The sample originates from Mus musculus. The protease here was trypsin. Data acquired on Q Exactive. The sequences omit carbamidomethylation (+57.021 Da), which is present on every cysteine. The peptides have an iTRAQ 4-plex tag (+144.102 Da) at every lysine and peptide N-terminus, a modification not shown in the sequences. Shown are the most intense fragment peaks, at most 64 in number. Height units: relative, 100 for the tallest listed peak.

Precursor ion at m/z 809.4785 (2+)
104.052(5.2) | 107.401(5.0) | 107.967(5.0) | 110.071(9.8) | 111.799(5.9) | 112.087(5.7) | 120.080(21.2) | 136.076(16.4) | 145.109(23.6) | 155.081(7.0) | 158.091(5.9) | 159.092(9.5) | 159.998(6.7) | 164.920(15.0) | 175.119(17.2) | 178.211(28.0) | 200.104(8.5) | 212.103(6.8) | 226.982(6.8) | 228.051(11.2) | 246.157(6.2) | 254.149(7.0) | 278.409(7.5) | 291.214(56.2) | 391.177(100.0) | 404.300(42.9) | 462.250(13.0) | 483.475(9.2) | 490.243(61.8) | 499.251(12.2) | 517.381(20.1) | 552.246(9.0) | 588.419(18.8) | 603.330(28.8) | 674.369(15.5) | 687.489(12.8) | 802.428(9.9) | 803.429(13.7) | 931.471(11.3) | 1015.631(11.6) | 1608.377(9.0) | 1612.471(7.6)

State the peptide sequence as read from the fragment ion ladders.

The precursor, m/z 809.4785 with charge state 2+, has neutral mass 1616.942 Da.

y series (read from the C-terminus; start 19.018, water plus a proton):
y1 291.214: +272.196 = K(+144.10)
y2 404.300: +113.086 = L/I
y3 517.381: +113.081 = L/I
y4 588.419: +71.038 = A
y5 687.489: +99.070 = V
y ion 1015.631: +328.142 = a gap that this step does not resolve
Subtract the last y ion from the whole peptide (MH+): 602.32 = a gap that this step does not resolve

b ions in order from the N-terminus, measured from a proton (1.007):
b2 391.177: +390.170 = possibly D + M, after taking off the terminal +144.10
b3 490.243: +99.066 = V
b4 603.330: +113.087 = L/I
b5 674.369: +71.039 = A
b6 802.428: +128.059 = Q
b7 931.471: +129.043 = E

Combined: [390.170]VLAQEVALLK. These steps give only the mass of each gap. Each L may be isoleucine.

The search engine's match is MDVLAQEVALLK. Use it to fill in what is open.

The gap of 390.170 is (+144.10)-MD, calculated 390.169.
Its calculated mass is 1616.941 Da, and the precursor gives 1616.942.

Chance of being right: 99%
Assigned peaks:
- 391.177: b2+
- 490.243: b3+
- 291.214: y1+
- 404.300: y2+
- 603.330: b4+
- 145.109: tag ion
- 517.381: y3+
- 588.419: y4+
- 674.369: b5+
- 462.250: a3+
- 687.489: y5+
- 1015.631: y8+
- 931.471: b7+
- 802.428: b6+
- 200.104: internal-AQ
- 104.052: immonium M